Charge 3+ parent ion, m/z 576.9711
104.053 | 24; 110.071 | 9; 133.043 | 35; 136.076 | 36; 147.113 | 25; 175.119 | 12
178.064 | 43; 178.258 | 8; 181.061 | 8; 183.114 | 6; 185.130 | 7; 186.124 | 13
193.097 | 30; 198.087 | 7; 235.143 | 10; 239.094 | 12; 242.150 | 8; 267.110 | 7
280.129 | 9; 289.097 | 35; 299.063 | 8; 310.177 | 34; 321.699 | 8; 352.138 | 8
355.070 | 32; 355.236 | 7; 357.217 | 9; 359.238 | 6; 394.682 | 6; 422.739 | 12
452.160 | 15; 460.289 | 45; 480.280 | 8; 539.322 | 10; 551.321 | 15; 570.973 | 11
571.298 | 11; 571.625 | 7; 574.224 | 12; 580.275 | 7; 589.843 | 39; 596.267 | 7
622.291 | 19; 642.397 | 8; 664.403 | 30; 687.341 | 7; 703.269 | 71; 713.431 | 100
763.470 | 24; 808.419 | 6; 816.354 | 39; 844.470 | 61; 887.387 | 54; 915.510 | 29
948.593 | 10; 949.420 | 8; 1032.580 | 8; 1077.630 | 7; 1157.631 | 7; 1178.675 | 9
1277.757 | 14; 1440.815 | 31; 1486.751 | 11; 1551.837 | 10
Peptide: C(+57.02)QYVTEK(+57.02)VLAAVYK (prob. 0.80); else C(+57.02)QYVTE(+57.02)KVLAAVYK (prob. 0.05)
The doubt is over which residue is modified.
Assigned peaks (top candidate): 147.113: y1+ +K, 310.177: y2+ +Y, 480.280: y4+ +AV, 551.321: y5+ +A, 664.403: y6+ +L, 763.470: y7+ +V, 948.593: y8+ +K(+57.02), 1077.630: y9+ +E, 539.322: y9++, 1178.675: y10+ +T, 589.843: y10++, 1277.757: y11+ +V, 1440.815: y12+ +Y, 289.097: b2+ +C(+57.02)Q, 452.160: b3+ +Y, 1551.837: y13-NH3+, 949.420: b7-NH3+, 133.043: a1+, 570.973: parent-H2O+++, 571.298: parent-NH3+++, 242.150: internal-AAV, 355.236: internal-VLAA, 136.076: Y immonium

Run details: Experimental condition: material: aldolase protein. The peptides result from digestion with trypsin. Fragmentation method: HCD.